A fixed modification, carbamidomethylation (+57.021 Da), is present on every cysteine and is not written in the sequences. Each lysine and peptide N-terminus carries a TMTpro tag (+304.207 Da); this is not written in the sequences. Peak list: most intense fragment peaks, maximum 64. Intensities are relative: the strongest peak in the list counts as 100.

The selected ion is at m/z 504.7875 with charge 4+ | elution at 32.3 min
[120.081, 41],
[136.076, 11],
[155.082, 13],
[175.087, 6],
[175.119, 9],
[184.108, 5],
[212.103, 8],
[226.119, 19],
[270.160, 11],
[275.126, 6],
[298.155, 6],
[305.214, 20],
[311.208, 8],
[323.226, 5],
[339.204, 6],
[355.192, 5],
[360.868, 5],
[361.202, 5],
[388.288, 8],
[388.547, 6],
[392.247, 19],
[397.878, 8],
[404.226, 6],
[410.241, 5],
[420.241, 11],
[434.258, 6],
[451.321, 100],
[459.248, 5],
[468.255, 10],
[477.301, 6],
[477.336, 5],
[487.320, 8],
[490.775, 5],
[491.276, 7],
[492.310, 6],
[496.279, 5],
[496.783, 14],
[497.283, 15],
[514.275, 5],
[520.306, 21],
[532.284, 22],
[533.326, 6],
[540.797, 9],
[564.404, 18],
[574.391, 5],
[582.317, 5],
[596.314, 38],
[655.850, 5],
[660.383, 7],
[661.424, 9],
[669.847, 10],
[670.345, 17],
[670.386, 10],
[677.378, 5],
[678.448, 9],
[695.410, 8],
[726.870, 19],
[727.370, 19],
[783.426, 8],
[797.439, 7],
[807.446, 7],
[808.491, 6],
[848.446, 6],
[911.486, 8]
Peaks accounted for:
451.321  y1
564.404  y2
678.448  y3
533.326  b2
670.386  b3
807.446  b4
404.226  b4 2+
468.255  b5 2+
532.284  b6 2+
355.192  b6 3+
596.314  b7 2+
397.878  b7 3+
669.847  b8 2+
726.870  b9 2+
661.424  y3-NH3
808.491  y4-NH3
459.248  b5-H2O 2+
275.126  int. HH
120.081  F immonium
305.214  whole tag
727.370  b9 2+ 13C
Proposed peptide: VEHHQQQFNIK
Estimated probability: 0.99
Modifications: only the fixed ones
Theoretical neutral mass: 2015.1198 Da
Intensity explained: 51%
Bond coverage: 9 of 10
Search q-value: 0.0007
Species: Mus musculus

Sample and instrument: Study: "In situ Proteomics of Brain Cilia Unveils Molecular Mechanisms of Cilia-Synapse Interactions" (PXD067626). The sample analysed here came from Mus musculus. The sample: extract: streptavidin-enriched biotinylated proteins; fraction: fraction 7. The peptides come from proteins digested with trypsin. Method used for fragmentation: HCD.